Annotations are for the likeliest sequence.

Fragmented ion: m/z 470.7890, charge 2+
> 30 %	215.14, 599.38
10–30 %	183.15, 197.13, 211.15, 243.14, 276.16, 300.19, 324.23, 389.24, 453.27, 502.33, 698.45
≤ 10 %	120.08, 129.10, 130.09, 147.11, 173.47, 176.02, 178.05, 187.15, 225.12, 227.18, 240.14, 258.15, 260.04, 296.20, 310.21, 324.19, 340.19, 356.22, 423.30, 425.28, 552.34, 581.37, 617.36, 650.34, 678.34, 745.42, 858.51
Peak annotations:
- 147.11: y1+ +K
- 276.16: y2+ +E
- 389.24: y3+ +L
- 502.33: y4+ +L
- 599.38: y5+ +P
- 300.19: y5++
- 698.45: y6+ +V
- 243.14: b2+ +EL
- 552.34: b5+ +VPL
- 129.10: y1-H2O+
- 130.09: y1-NH3+
- 258.15: y2-H2O+
- 581.37: y5-H2O+
- 225.12: b2-H2O+
- 324.19: b3-H2O+
- 215.14: a2+
- 183.15: int(PL-CO)
- 197.13: int(VP)
- 211.15: int(PL)
- 227.18: int(LL)
- 310.21: int(LVP)
- 324.23: int(PLL)
- 356.22: int(LLE)
- 423.30: int(LVPL)
- 453.27: int(PLLE)
Peptide matches: {"ELVPLLEK": "almost certain, 99%"}
Modified residues: none | Formula: C44H77N9O13 | Precursor error: -0.7 ppm | Bond coverage: 6 of 7 | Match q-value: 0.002 | From protein: Chaperonin GroEL (groEL, Q1PZK4) | Protein positions: 232-239 | Protein's organism: Kuenenia stuttgartiensis | Precursor neutral mass: 939.563 Da | Order not shown by the fragments: E1-L2

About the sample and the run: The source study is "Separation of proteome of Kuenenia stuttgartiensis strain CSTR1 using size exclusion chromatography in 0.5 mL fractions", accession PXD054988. Sampled organism(s): Candidatus Kuenenia stuttgartensis. Sample conditions: run type: fraction series; strain: CSTR1; material: cell extract; extract: size exclusion fraction F18 (0.5 mL); fraction: F18. For digestion, trypsin was used. Acquisition: HCD on Orbitrap Fusion.